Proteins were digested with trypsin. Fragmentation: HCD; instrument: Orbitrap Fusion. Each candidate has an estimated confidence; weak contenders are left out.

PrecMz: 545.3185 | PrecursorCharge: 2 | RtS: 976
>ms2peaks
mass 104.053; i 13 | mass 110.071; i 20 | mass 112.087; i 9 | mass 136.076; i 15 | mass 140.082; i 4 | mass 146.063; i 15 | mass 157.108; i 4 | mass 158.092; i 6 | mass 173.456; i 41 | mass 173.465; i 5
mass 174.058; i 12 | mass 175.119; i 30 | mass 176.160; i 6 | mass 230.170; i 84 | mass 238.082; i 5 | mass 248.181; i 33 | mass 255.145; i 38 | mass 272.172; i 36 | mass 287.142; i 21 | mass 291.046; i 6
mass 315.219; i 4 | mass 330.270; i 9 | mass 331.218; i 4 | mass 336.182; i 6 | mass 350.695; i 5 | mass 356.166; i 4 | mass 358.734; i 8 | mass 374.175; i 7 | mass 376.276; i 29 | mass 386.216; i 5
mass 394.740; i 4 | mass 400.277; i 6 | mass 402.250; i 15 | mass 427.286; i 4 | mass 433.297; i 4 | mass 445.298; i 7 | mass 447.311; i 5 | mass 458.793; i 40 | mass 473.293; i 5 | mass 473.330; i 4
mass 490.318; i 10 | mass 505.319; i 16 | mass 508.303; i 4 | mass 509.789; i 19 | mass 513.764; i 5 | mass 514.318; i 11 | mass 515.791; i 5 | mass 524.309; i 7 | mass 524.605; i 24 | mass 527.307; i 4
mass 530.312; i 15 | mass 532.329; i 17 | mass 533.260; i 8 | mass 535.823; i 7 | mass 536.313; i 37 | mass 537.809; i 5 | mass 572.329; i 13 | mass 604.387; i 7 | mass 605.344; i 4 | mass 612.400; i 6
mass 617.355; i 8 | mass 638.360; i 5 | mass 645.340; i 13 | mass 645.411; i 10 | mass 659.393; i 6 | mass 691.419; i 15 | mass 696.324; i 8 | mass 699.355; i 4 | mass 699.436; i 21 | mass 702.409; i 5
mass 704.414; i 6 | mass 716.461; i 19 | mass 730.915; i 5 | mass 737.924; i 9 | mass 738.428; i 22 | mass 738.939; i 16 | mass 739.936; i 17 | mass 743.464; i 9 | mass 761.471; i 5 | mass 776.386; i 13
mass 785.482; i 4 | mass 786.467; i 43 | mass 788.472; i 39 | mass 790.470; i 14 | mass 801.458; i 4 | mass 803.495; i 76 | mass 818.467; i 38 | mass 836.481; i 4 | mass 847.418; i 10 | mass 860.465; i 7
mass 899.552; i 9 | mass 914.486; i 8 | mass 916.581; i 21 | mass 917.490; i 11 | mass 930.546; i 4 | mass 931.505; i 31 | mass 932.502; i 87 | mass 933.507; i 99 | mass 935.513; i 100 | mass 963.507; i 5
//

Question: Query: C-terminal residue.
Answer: R, arginine.

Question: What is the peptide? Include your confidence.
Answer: [Acetyl]-MISSK[TMT6plex]PR
Chance of being right: 99%

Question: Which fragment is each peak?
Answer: 104.053 immonium M; 112.087 immonium R-NH3; 146.063 a1; 157.108 y1-H2O; 158.092 y1-NH3; 174.058 b1; 175.119 y1; 230.170 tag ion; 255.145 y2-NH3; 272.172 y2; 287.142 b2; 356.166 b3-H2O; 358.734 y4++; 374.175 b3; 402.250 y5++; 458.793 y6++; 514.318 internal SSK[TMT6plex]-H2O; 532.329 internal SSK[TMT6plex]; 536.313 prec-H2O++; 612.400 y3-NH3; 645.411 internal ISSK[TMT6plex]; 699.436 y4-NH3; 716.461 y4; 785.482 y5-H2O; 786.467 y5-NH3; 790.470 a5; 803.495 y5; 818.467 b5; 899.552 y6-NH3; 916.581 y6